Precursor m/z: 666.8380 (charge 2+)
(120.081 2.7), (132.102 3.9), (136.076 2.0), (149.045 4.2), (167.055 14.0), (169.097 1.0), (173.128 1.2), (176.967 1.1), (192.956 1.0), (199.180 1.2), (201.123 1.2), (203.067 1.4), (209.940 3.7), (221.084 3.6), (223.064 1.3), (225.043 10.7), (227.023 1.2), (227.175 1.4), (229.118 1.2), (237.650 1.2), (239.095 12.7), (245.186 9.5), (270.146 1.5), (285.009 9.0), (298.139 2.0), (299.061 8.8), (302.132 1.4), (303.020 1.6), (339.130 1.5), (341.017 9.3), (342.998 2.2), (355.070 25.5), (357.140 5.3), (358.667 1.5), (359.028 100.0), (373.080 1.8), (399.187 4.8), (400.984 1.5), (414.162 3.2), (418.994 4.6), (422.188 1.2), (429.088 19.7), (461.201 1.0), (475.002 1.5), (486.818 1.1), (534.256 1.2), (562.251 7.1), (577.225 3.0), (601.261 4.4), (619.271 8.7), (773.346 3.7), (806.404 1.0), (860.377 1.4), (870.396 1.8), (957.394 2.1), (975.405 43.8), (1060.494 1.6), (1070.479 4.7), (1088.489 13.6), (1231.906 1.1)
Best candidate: TPAEYGPGSDLLL, 99%
PTMs: none; Precursor error: +0.4 ppm; Cleavages seen: 9 of 12; Source protein: Putative Surface associated S-layer protein (NCAV_0187, A0A2K5AP30); Position in protein: 195-207; Measured neutral mass: 1331.661 Da; Order taken from the database: T1-A3, P7-G8
Fragment matches:
y1 132.10
y2 245.19
b3 270.15
b4 399.19
b5 562.25
b6 619.27
b8 773.35
b9 860.38
b10 975.41
b11 1088.49
y2-H2O 227.18
b6-H2O 601.26
b10-H2O 957.39
b11-H2O 1070.48
a5 534.26
a11 1060.49
int(PAE) 298.14
int(PGSD) 357.14
int(PAEY) 461.20
Y immonium 136.08

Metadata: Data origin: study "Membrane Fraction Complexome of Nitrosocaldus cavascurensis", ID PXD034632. Derived from Candidatus Nitrosocaldus cavascurensis. Sample details: material: cell membrane fraction; medium: freshwater medium with 1 mM ammonium chloride and 1 mM pyruvate; setting: bioreactor batch culture at 68 °C, pH 7.0; extract: n-dodecyl-beta-D-maltoside solubilized membrane proteins, blue-native PAGE gel bands. Enzyme used for proteolysis: trypsin. The data come from Q Exactive HF. Fragment m/z values are singly charged equivalents where a charge could be assigned, and as recorded otherwise.